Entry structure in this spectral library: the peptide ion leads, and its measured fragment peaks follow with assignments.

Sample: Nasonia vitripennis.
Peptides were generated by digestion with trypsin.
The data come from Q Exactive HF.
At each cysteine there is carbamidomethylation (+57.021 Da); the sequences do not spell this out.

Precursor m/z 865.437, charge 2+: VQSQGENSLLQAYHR
pico m/z 126.06, int. 3
pico m/z 129.10, int. 36
pico m/z 129.11, int. 3 <imm. R>
pico m/z 130.09, int. 4
pico m/z 136.08, int. 8 <imm. Y>
pico m/z 138.05, int. 4
pico m/z 147.11, int. 17
pico m/z 175.12, int. 27 <y1>
pico m/z 204.13, int. 3
pico m/z 211.11, int. 14 <b2-NH3>
pico m/z 215.14, int. 7
pico m/z 216.10, int. 9 <internal-QS>
pico m/z 228.13, int. 35 <b2>
pico m/z 233.13, int. 3
pico m/z 239.11, int. 3
pico m/z 261.12, int. 7
pico m/z 272.17, int. 16
pico m/z 273.13, int. 4 <internal-YH-CO>
pico m/z 288.20, int. 7
pico m/z 301.13, int. 13 <internal-YH>
pico m/z 312.18, int. 21 <y2>
pico m/z 313.19, int. 23 <internal-LQA>
pico m/z 315.17, int. 8 <b3>
pico m/z 332.19, int. 3
pico m/z 407.23, int. 100
pico m/z 432.25, int. 10
pico m/z 460.25, int. 11
pico m/z 475.24, int. 16 <y3>
pico m/z 500.27, int. 4
pico m/z 501.24, int. 3
pico m/z 546.28, int. 27 <y4>
pico m/z 554.30, int. 31
pico m/z 557.31, int. 4
pico m/z 630.33, int. 4
pico m/z 644.33, int. 4 <y11++>
pico m/z 664.36, int. 3
pico m/z 665.33, int. 4
pico m/z 674.34, int. 26 <y5>
pico m/z 682.36, int. 7
pico m/z 695.32, int. 7
pico m/z 696.36, int. 4
pico m/z 699.84, int. 4 <y12-NH3++>
pico m/z 708.35, int. 3
pico m/z 723.50, int. 4
pico m/z 725.34, int. 3
pico m/z 738.32, int. 3
pico m/z 743.39, int. 12
pico m/z 744.42, int. 3
pico m/z 751.36, int. 3
pico m/z 751.87, int. 23 <y13++>
pico m/z 753.39, int. 4
pico m/z 762.39, int. 3
pico m/z 787.42, int. 33 <y6>
pico m/z 794.36, int. 3
pico m/z 799.37, int. 3
pico m/z 800.45, int. 11
pico m/z 801.47, int. 4
pico m/z 802.36, int. 15
pico m/z 803.93, int. 4
pico m/z 806.89, int. 10 <y14-H2O++>
pico m/z 807.38, int. 9 <y14-NH3++>
pico m/z 810.37, int. 3
pico m/z 812.39, int. 3
pico m/z 815.90, int. 3 <y14++>
pico m/z 817.43, int. 4
pico m/z 831.35, int. 3
pico m/z 832.32, int. 3
pico m/z 833.40, int. 4
pico m/z 834.36, int. 15
pico m/z 839.90, int. 3
pico m/z 847.42, int. 12
pico m/z 848.42, int. 11
pico m/z 855.47, int. 17
pico m/z 855.96, int. 22
pico m/z 856.45, int. 26
pico m/z 856.93, int. 18
pico m/z 871.51, int. 8
pico m/z 890.49, int. 18
pico m/z 891.48, int. 4
pico m/z 892.49, int. 11
pico m/z 900.51, int. 13 <y7>
pico m/z 925.46, int. 4
pico m/z 986.53, int. 8
pico m/z 987.54, int. 24 <y8>
pico m/z 1001.47, int. 4
pico m/z 1045.44, int. 4
pico m/z 1079.54, int. 3
pico m/z 1099.61, int. 8
pico m/z 1101.58, int. 25 <y9>
pico m/z 1180.61, int. 4
pico m/z 1228.67, int. 4
pico m/z 1230.62, int. 10 <y10>
pico m/z 1243.61, int. 4
pico m/z 1270.63, int. 4 <y11-NH3>
pico m/z 1287.65, int. 32 <y11>
pico m/z 1343.66, int. 4
pico m/z 1344.68, int. 4
pico m/z 1357.70, int. 3
pico m/z 1415.71, int. 8 <y12>
pico m/z 1502.73, int. 40 <y13>
P(correct): 0.99

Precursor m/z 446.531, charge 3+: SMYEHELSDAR
pico m/z 102.06, int. 6 <imm. E>
pico m/z 104.05, int. 8 <imm. M>
pico m/z 110.07, int. 30 <imm. H>
pico m/z 112.09, int. 2 <imm. R-NH3>
pico m/z 120.08, int. 52
pico m/z 124.04, int. 2
pico m/z 129.10, int. 29
pico m/z 130.09, int. 6
pico m/z 136.08, int. 34 <imm. Y>
pico m/z 140.07, int. 2
pico m/z 141.07, int. 6
pico m/z 143.08, int. 100
pico m/z 143.12, int. 6
pico m/z 147.11, int. 13
pico m/z 157.13, int. 5
pico m/z 158.09, int. 2 <y1-NH3>
pico m/z 159.08, int. 5
pico m/z 159.11, int. 3
pico m/z 167.06, int. 3
pico m/z 171.08, int. 2
pico m/z 173.13, int. 3
pico m/z 175.12, int. 20 <y1>
pico m/z 185.09, int. 3
pico m/z 186.09, int. 5
pico m/z 187.07, int. 10
pico m/z 187.11, int. 3
pico m/z 187.14, int. 7
pico m/z 191.08, int. 53 <a2>
pico m/z 191.12, int. 8
pico m/z 197.13, int. 15
pico m/z 201.09, int. 5
pico m/z 201.12, int. 8
pico m/z 204.13, int. 2
pico m/z 212.10, int. 3
pico m/z 215.14, int. 13
pico m/z 219.08, int. 9 <b2>
pico m/z 219.11, int. 3
pico m/z 221.10, int. 3
pico m/z 225.12, int. 4
pico m/z 229.12, int. 5
pico m/z 233.16, int. 26
pico m/z 234.14, int. 2
pico m/z 246.16, int. 84 <y2>
pico m/z 249.10, int. 7
pico m/z 251.10, int. 13
pico m/z 258.11, int. 3
pico m/z 260.20, int. 2
pico m/z 261.16, int. 8
pico m/z 262.15, int. 9
pico m/z 265.12, int. 10
pico m/z 267.11, int. 17
pico m/z 283.14, int. 3
pico m/z 302.50, int. 2
pico m/z 303.18, int. 3
pico m/z 303.21, int. 9
pico m/z 359.03, int. 11
pico m/z 360.03, int. 28
pico m/z 361.03, int. 14
pico m/z 361.18, int. 2 <y3>
pico m/z 401.19, int. 2
pico m/z 414.20, int. 36 <y7++>
pico m/z 416.26, int. 12
pico m/z 417.25, int. 2
pico m/z 430.09, int. 2
pico m/z 430.17, int. 12 <internal-YEH>
pico m/z 432.25, int. 8
pico m/z 433.21, int. 2
pico m/z 448.21, int. 15 <y4>
pico m/z 449.23, int. 13
pico m/z 452.24, int. 2
pico m/z 469.72, int. 5 <y8-H2O++>
pico m/z 479.23, int. 2
pico m/z 484.32, int. 2
pico m/z 498.79, int. 16
pico m/z 503.23, int. 12
pico m/z 521.23, int. 5
pico m/z 531.29, int. 8
pico m/z 538.74, int. 16
pico m/z 551.25, int. 2 <y9-H2O++>
pico m/z 559.21, int. 8 <internal-YEHE>
pico m/z 560.26, int. 21 <y9++>
pico m/z 561.30, int. 32 <y5>
pico m/z 563.32, int. 2
pico m/z 571.32, int. 5
pico m/z 582.25, int. 10
pico m/z 609.26, int. 2
pico m/z 612.28, int. 8
pico m/z 618.80, int. 3
pico m/z 626.27, int. 2
pico m/z 649.35, int. 11
pico m/z 650.34, int. 2
pico m/z 672.32, int. 5 <y6-H2O>
pico m/z 690.34, int. 44 <y6>
pico m/z 707.34, int. 3
pico m/z 819.38, int. 11
pico m/z 827.40, int. 16 <y7>
pico m/z 874.35, int. 5
pico m/z 890.42, int. 11
pico m/z 1005.44, int. 8
pico m/z 1006.46, int. 5
P(correct): 0.99

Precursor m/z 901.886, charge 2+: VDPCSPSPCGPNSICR
pico m/z 167.08, int. 6
pico m/z 175.12, int. 11 <y1>
pico m/z 230.09, int. 8 <internal-PC-CO>
pico m/z 254.11, int. 28
pico m/z 258.09, int. 39 <internal-PC>
pico m/z 272.13, int. 5
pico m/z 302.46, int. 9
pico m/z 335.15, int. 7 <y2>
pico m/z 345.12, int. 33 <internal-PCS>
pico m/z 360.20, int. 9
pico m/z 529.21, int. 5 <internal-PCSPS>
pico m/z 530.73, int. 7 <y9++>
pico m/z 559.21, int. 17 <b5>
pico m/z 622.77, int. 7 <y11++>
pico m/z 657.28, int. 5 <y12-H2O++>
pico m/z 746.36, int. 8 <y6>
pico m/z 785.38, int. 28
pico m/z 794.84, int. 63 <y14++>
pico m/z 803.38, int. 10 <y7>
pico m/z 903.49, int. 75
pico m/z 1028.46, int. 8
pico m/z 1060.46, int. 56 <y9>
pico m/z 1147.49, int. 6 <y10>
pico m/z 1148.48, int. 7 <y10 isotope>
pico m/z 1157.50, int. 19
pico m/z 1244.55, int. 100 <y11>
pico m/z 1246.54, int. 20
pico m/z 1256.58, int. 6
pico m/z 1331.58, int. 38 <y12>
pico m/z 1333.56, int. 7
P(correct): 0.99

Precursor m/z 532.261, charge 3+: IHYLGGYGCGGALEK
pico m/z 110.07, int. 33 <imm. H>
pico m/z 120.08, int. 32
pico m/z 128.11, int. 4
pico m/z 129.07, int. 4
pico m/z 129.10, int. 45 <y1-H2O>
pico m/z 130.09, int. 21 <y1-NH3>
pico m/z 133.04, int. 20 <imm. C(cam)>
pico m/z 136.08, int. 100 <imm. Y>
pico m/z 136.09, int. 4
pico m/z 143.12, int. 13
pico m/z 147.11, int. 41 <y1>
pico m/z 155.08, int. 4
pico m/z 157.13, int. 13
pico m/z 169.10, int. 4
pico m/z 171.11, int. 10
pico m/z 173.13, int. 30
pico m/z 175.12, int. 35
pico m/z 183.11, int. 11
pico m/z 185.13, int. 17
pico m/z 185.16, int. 5
pico m/z 186.09, int. 5 <internal-GGA>
pico m/z 190.05, int. 3
pico m/z 193.10, int. 12
pico m/z 197.13, int. 10
pico m/z 201.11, int. 4
pico m/z 201.12, int. 23
pico m/z 207.11, int. 4
pico m/z 213.16, int. 5
pico m/z 214.12, int. 4
pico m/z 215.14, int. 4
pico m/z 228.13, int. 5 <internal-LGG>
pico m/z 233.16, int. 4
pico m/z 242.15, int. 9 <internal-GAL>
pico m/z 244.17, int. 4
pico m/z 249.16, int. 9
pico m/z 251.15, int. 14 <b2>
pico m/z 256.16, int. 4
pico m/z 258.14, int. 5 <y2-H2O>
pico m/z 276.16, int. 12 <y2>
pico m/z 288.20, int. 5
pico m/z 291.62, int. 9
pico m/z 294.14, int. 4
pico m/z 296.20, int. 8
pico m/z 348.17, int. 11
pico m/z 359.20, int. 17
pico m/z 365.18, int. 5
pico m/z 367.68, int. 9 <y7++>
pico m/z 374.69, int. 6
pico m/z 376.68, int. 16
pico m/z 388.71, int. 8
pico m/z 389.24, int. 6 <y3>
pico m/z 393.25, int. 16
pico m/z 414.21, int. 13 <b3>
pico m/z 431.23, int. 4
pico m/z 433.22, int. 4
pico m/z 456.23, int. 40
pico m/z 472.29, int. 5
pico m/z 489.72, int. 10
pico m/z 517.29, int. 9 <y5>
pico m/z 518.28, int. 10
pico m/z 519.28, int. 5
pico m/z 528.25, int. 5
pico m/z 539.35, int. 9
pico m/z 560.28, int. 5
pico m/z 564.24, int. 4
pico m/z 574.32, int. 43 <y6>
pico m/z 582.24, int. 40
pico m/z 587.27, int. 38
pico m/z 590.29, int. 11
pico m/z 601.33, int. 14
pico m/z 613.34, int. 5 <a6>
pico m/z 634.30, int. 4
pico m/z 641.34, int. 37 <b6>
pico m/z 658.31, int. 51
pico m/z 684.37, int. 4
pico m/z 685.36, int. 5
pico m/z 688.36, int. 10
pico m/z 691.32, int. 4
pico m/z 695.33, int. 9
pico m/z 697.33, int. 4
pico m/z 711.31, int. 4
pico m/z 729.34, int. 52
pico m/z 731.33, int. 4
pico m/z 731.80, int. 4
pico m/z 734.35, int. 18 <y7>
pico m/z 748.36, int. 16
pico m/z 752.35, int. 78
pico m/z 756.42, int. 9
pico m/z 791.37, int. 24 <y8>
pico m/z 797.35, int. 4
pico m/z 801.42, int. 4
pico m/z 804.40, int. 9 <b7>
pico m/z 830.49, int. 4
pico m/z 836.45, int. 5
pico m/z 861.43, int. 14 <b8>
pico m/z 865.44, int. 17
pico m/z 866.43, int. 4
pico m/z 875.44, int. 6
pico m/z 899.45, int. 24
pico m/z 978.44, int. 6
P(correct): 0.99

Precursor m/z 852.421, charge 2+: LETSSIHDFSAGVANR
pico m/z 129.10, int. 10
pico m/z 130.09, int. 1
pico m/z 136.08, int. 3
pico m/z 138.05, int. 1
pico m/z 147.11, int. 3
pico m/z 158.09, int. 1 <y1-NH3>
pico m/z 171.08, int. 2
pico m/z 175.12, int. 12 <y1>
pico m/z 201.12, int. 3 <internal-SI>
pico m/z 215.14, int. 12 <a2>
pico m/z 217.06, int. 2
pico m/z 226.12, int. 2
pico m/z 235.11, int. 1 <internal-FS>
pico m/z 240.10, int. 3
pico m/z 243.13, int. 20 <b2>
pico m/z 251.15, int. 3 <internal-IH>
pico m/z 253.09, int. 4 <internal-HD>
pico m/z 258.11, int. 5
pico m/z 270.14, int. 1
pico m/z 289.16, int. 4 <y2>
pico m/z 296.19, int. 1
pico m/z 326.17, int. 1 <b3-H2O>
pico m/z 330.13, int. 1
pico m/z 331.23, int. 2
pico m/z 344.18, int. 8 <b3>
pico m/z 360.20, int. 11 <y3>
pico m/z 371.19, int. 4
pico m/z 387.15, int. 1
pico m/z 392.14, int. 1
pico m/z 395.19, int. 2
pico m/z 405.16, int. 1 <internal-ETSS>
pico m/z 413.20, int. 5 <b4-H2O>
pico m/z 425.24, int. 2
pico m/z 431.21, int. 1 <b4>
pico m/z 459.27, int. 3 <y4>
pico m/z 464.21, int. 3
pico m/z 472.24, int. 1
pico m/z 482.22, int. 10
pico m/z 483.22, int. 1
pico m/z 499.27, int. 1
pico m/z 500.23, int. 16 <b5-H2O>
pico m/z 508.27, int. 2
pico m/z 516.29, int. 13 <y5>
pico m/z 518.24, int. 5 <b5>
pico m/z 521.18, int. 1
pico m/z 526.26, int. 3
pico m/z 528.25, int. 1
pico m/z 537.26, int. 34 <y10++>
pico m/z 568.30, int. 1
pico m/z 572.34, int. 3
pico m/z 587.32, int. 11 <y6>
pico m/z 592.22, int. 4
pico m/z 593.80, int. 5 <y11++>
pico m/z 595.31, int. 8
pico m/z 603.33, int. 3 <a6>
pico m/z 613.32, int. 6 <b6-H2O>
pico m/z 631.33, int. 3 <b6>
pico m/z 637.32, int. 8 <y12++>
pico m/z 641.28, int. 3
pico m/z 643.38, int. 2
pico m/z 674.36, int. 24 <y7>
pico m/z 680.83, int. 12 <y13++>
pico m/z 713.34, int. 3
pico m/z 722.35, int. 5 <y14-H2O++>
pico m/z 731.36, int. 39 <y14++>
pico m/z 740.39, int. 6 <a7>
pico m/z 750.38, int. 3 <b7-H2O>
pico m/z 768.39, int. 15 <b7>
pico m/z 786.87, int. 4 <y15-H2O++>
pico m/z 787.38, int. 4
pico m/z 788.40, int. 2
pico m/z 795.88, int. 9 <y15++>
pico m/z 821.42, int. 43 <y8>
pico m/z 823.41, int. 3
pico m/z 834.41, int. 9
pico m/z 835.40, int. 4
pico m/z 843.42, int. 21 <p-H2O++>
pico m/z 863.47, int. 2
pico m/z 883.41, int. 13 <b8>
pico m/z 899.40, int. 1
pico m/z 918.42, int. 3
pico m/z 936.45, int. 59 <y9>
pico m/z 1002.48, int. 2
pico m/z 1018.57, int. 5
pico m/z 1030.48, int. 7 <b9>
pico m/z 1056.48, int. 4 <y10-NH3>
pico m/z 1072.55, int. 1
pico m/z 1073.51, int. 100 <y10>
pico m/z 1117.51, int. 4 <b10>
pico m/z 1170.55, int. 3
pico m/z 1186.60, int. 18 <y11>
pico m/z 1188.57, int. 5
pico m/z 1195.59, int. 2
pico m/z 1245.59, int. 3
pico m/z 1273.63, int. 13 <y12>
pico m/z 1344.64, int. 5 <b13>
pico m/z 1360.66, int. 9 <y13>
pico m/z 1415.68, int. 3 <b14>
pico m/z 1461.71, int. 9 <y14>
pico m/z 1529.71, int. 1 <b15>
P(correct): 0.99

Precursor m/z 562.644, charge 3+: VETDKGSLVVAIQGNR
pico m/z 120.08, int. 42
pico m/z 129.10, int. 39
pico m/z 130.09, int. 8
pico m/z 131.08, int. 9
pico m/z 136.08, int. 30
pico m/z 143.12, int. 8 <internal-VA-CO>
pico m/z 147.11, int. 12
pico m/z 157.13, int. 30 <internal-AI-CO>
pico m/z 159.08, int. 4
pico m/z 171.11, int. 11 <internal-VA>
pico m/z 171.15, int. 4
pico m/z 173.13, int. 37
pico m/z 175.12, int. 30 <y1>
pico m/z 183.11, int. 3
pico m/z 185.09, int. 4
pico m/z 185.13, int. 15 <internal-AI>
pico m/z 185.16, int. 3
pico m/z 187.14, int. 8
pico m/z 200.14, int. 3
pico m/z 201.12, int. 46 <a2>
pico m/z 202.08, int. 4
pico m/z 213.09, int. 3
pico m/z 215.14, int. 19
pico m/z 216.10, int. 3
pico m/z 226.12, int. 4
pico m/z 229.12, int. 25 <b2>
pico m/z 230.08, int. 6
pico m/z 237.12, int. 7
pico m/z 242.15, int. 7 <internal-IQ>
pico m/z 243.13, int. 5
pico m/z 244.13, int. 4 <internal-DK>
pico m/z 247.11, int. 7
pico m/z 249.16, int. 4
pico m/z 261.16, int. 3
pico m/z 265.12, int. 12
pico m/z 272.17, int. 10
pico m/z 288.20, int. 7
pico m/z 294.17, int. 10 <y5++>
pico m/z 302.46, int. 5
pico m/z 311.14, int. 3
pico m/z 314.21, int. 4
pico m/z 329.15, int. 3 <y3-NH3>
pico m/z 329.19, int. 7
pico m/z 346.18, int. 58 <y3>
pico m/z 356.19, int. 10
pico m/z 401.71, int. 7
pico m/z 406.71, int. 3 <b8-H2O++>
pico m/z 415.72, int. 7 <b8++>
pico m/z 451.25, int. 10
pico m/z 456.23, int. 9 <y4-H2O>
pico m/z 457.21, int. 17 <y4-NH3>
pico m/z 465.25, int. 8 <b9++>
pico m/z 474.24, int. 93 <y4>
pico m/z 499.30, int. 28
pico m/z 553.28, int. 3
pico m/z 553.41, int. 4
pico m/z 553.81, int. 4
pico m/z 573.28, int. 4 <b5>
pico m/z 587.33, int. 75 <y5>
pico m/z 590.31, int. 6
pico m/z 600.33, int. 8
pico m/z 602.31, int. 7
pico m/z 605.78, int. 23
pico m/z 610.43, int. 16
pico m/z 621.37, int. 3 <y12++>
pico m/z 641.33, int. 4 <y6-NH3>
pico m/z 648.32, int. 4
pico m/z 658.36, int. 100 <y6>
pico m/z 664.37, int. 3
pico m/z 673.37, int. 3
pico m/z 701.39, int. 12
pico m/z 709.49, int. 4
pico m/z 711.38, int. 33
pico m/z 717.34, int. 11 <b7>
pico m/z 719.35, int. 7
pico m/z 740.40, int. 3 <y7-NH3>
pico m/z 751.39, int. 10
pico m/z 757.43, int. 66 <y7>
pico m/z 761.41, int. 3
pico m/z 779.39, int. 4
pico m/z 780.41, int. 10
pico m/z 782.38, int. 4
pico m/z 790.42, int. 10
pico m/z 794.40, int. 7
pico m/z 800.45, int. 4
pico m/z 802.42, int. 4
pico m/z 812.42, int. 29 <b8-H2O>
pico m/z 830.43, int. 51 <b8>
pico m/z 856.49, int. 8 <y8>
pico m/z 861.42, int. 12
pico m/z 871.48, int. 3
pico m/z 893.48, int. 8
pico m/z 911.48, int. 9 <b9-H2O>
pico m/z 923.47, int. 3
pico m/z 925.51, int. 18
pico m/z 929.49, int. 64 <b9>
pico m/z 1000.53, int. 9
pico m/z 1028.55, int. 8 <b10>
pico m/z 1099.60, int. 12 <b11>
pico m/z 1210.55, int. 11
P(correct): 0.99